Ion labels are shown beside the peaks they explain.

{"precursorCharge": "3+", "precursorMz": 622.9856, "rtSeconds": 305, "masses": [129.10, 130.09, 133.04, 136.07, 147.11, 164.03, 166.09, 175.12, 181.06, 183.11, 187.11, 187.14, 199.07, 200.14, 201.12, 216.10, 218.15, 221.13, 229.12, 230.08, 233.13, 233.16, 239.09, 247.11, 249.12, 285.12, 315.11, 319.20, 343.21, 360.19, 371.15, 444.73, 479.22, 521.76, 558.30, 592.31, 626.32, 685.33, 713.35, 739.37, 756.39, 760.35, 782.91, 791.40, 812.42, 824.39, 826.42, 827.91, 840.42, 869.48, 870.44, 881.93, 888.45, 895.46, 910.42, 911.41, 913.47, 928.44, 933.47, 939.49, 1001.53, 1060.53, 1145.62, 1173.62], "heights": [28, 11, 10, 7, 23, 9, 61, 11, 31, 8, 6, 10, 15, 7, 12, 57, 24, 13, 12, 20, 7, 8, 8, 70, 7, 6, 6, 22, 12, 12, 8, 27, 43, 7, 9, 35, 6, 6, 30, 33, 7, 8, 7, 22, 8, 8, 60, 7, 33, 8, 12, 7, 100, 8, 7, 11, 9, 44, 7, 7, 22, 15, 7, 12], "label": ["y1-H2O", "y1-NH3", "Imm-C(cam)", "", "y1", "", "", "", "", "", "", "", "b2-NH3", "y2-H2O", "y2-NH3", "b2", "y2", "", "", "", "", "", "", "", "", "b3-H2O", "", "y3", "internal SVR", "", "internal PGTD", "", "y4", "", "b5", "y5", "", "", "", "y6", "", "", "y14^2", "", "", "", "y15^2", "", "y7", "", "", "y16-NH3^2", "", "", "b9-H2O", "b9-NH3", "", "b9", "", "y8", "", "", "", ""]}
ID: SQSVRPGTDVTFIC(+57.02)TAK - very high
Modified residues: carbamidomethylation on C14
Molecular formula: C79H131N23O27S
Calculated mass: 1865.9305 Da
Explained intensity: 45%
Backbone bonds with an ion: 11 of 16
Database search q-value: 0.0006
Precursor neutral mass: 1865.935 Da
Order not shown by the fragments: S1-Q2, V4-R5, P6-D9

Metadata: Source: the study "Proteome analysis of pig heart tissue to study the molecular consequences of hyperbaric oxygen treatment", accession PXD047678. The sample was taken from Sus scrofa domesticus. Heart tissue minced, Triton X-100 extraction into pellet (myofilaments) and supernatant, SDS solubilisation, FASP digestion, C18/SCX stage-tip fractionation; nanoLC-MS/MS on Q Exactive, C18 column, data-dependent acquisition, positive mode. Sample details: material: heart tissue (left ventricle); treatment: control (normobaric ventilation); extract: Triton X-100 soluble supernatant. The sample was digested using trypsin. Tandem mass spectra were obtained on Q Exactive by means of HCD fragmentation.